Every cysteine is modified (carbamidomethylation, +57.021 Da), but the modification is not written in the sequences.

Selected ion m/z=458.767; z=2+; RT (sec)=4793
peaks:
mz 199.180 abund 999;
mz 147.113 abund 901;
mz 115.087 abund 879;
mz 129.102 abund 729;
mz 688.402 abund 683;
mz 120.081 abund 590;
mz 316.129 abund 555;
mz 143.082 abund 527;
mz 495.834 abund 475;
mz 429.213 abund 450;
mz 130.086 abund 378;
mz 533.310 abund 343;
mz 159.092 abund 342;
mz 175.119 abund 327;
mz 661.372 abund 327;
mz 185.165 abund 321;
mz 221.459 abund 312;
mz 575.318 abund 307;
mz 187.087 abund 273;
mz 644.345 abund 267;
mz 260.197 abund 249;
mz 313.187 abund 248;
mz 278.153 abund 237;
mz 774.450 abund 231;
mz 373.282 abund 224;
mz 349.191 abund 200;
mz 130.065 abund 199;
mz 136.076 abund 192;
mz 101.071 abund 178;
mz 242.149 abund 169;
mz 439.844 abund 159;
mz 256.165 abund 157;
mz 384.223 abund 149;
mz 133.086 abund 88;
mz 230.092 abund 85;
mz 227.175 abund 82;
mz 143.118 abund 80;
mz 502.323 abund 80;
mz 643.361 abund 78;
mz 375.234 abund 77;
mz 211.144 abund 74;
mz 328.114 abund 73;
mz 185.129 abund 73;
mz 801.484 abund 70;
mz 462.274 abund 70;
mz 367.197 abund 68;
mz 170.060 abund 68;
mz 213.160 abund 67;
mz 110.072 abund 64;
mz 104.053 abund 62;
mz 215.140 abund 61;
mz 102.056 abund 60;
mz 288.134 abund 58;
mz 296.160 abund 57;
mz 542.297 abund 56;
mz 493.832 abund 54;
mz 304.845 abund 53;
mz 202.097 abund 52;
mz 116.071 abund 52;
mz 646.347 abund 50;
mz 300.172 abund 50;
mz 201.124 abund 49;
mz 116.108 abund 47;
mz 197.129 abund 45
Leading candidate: (carb)-VIQALAMK (confidence 0.99)
PTMs: carbamylation on the N-terminus; Theoretical neutral mass: 915.5212 Da; Organism: Homo sapiens; Precursor neutral mass: 915.519 Da; Order not fixed by the main ion series: none
Annotation: 101.071 imm(Q) | 104.053 imm(M) | 115.087 a_1 | 129.102 y_1-H2O | 130.086 y_1-NH3 | 143.082 b_1 | 147.113 y_1 | 256.165 b_2 | 278.153 y_2 | 313.187 int(IQA) | 349.191 y_3 | 367.197 b_3-NH3 | 384.223 b_3 | 462.274 y_4 | 533.310 y_5 | 644.345 y_6-NH3 | 661.372 y_6 | 774.450 y_7

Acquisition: The sample under study is from Homo sapiens. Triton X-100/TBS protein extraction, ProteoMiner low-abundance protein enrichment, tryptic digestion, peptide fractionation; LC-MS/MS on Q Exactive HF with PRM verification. Sample details: material: liver tissue; method: LC-MS/MS, Q Exactive HF. The proteins had been digested by trypsin. Peptides were fragmented with HCD.